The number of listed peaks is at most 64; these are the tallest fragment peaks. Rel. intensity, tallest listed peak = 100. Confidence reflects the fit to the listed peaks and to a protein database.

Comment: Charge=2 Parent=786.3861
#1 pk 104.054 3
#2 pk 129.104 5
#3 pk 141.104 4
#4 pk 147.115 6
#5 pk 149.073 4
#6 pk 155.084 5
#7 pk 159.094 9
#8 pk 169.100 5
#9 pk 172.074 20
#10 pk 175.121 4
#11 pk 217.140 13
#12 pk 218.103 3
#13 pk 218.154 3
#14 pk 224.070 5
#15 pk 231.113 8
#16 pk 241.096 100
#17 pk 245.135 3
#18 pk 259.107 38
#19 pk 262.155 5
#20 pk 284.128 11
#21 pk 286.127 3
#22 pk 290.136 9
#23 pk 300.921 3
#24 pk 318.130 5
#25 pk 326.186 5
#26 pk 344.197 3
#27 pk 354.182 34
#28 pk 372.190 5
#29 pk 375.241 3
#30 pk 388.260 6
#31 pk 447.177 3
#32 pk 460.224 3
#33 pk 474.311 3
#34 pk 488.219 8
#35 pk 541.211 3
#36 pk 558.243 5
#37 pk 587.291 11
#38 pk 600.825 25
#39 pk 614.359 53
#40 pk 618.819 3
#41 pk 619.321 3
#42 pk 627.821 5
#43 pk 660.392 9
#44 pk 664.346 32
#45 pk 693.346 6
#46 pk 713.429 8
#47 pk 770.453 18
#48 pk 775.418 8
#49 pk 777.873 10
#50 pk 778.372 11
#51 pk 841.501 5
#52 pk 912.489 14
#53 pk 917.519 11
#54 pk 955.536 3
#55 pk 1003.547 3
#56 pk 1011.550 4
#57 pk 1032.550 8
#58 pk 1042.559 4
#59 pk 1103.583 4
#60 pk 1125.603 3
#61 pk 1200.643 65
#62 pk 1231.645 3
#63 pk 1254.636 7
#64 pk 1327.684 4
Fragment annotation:
- 175.121: y1 +R
- 262.155: y2 +S
- 375.241: y3 +I
- 474.311: y4 +V
- 660.392: y5 +W
- 775.418: y6 +D
- 912.489: y7 +H
- 1011.550: y8 +V
- 1125.603: y9 +N
- 1254.636: y10 +E
- 627.821: y10^2
- 693.346: y11^2 +M
- 318.130: b2 +WM
- 447.177: b3 +E
- 618.819: y10-H2O^2
- 290.136: a2
- 777.873: p-NH3^2
- 104.054: immonium M
- 159.094: immonium W
- 619.321: y10-H2O^2 iso1
- 778.372: p-NH3^2 iso1
Candidate: WMENVHDWVISR (strong)
Modified residues: none
Formula: C71H102N20O19S
Matched intensity: 18%
Bond coverage: 11 of 11
From protein: Valine--tRNA ligase (valS, A0AAW8RCY7)
Stretches of unproven order: none

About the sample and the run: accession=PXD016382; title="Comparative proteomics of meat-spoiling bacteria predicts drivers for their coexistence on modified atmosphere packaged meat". Sample details: material: bacterial cells; medium: meat simulation medium; time: exponential growth phase. Digestion of the proteins employed trypsin. For these measurements the instrument was Q Exactive HF-X and fragmentation was done by HCD.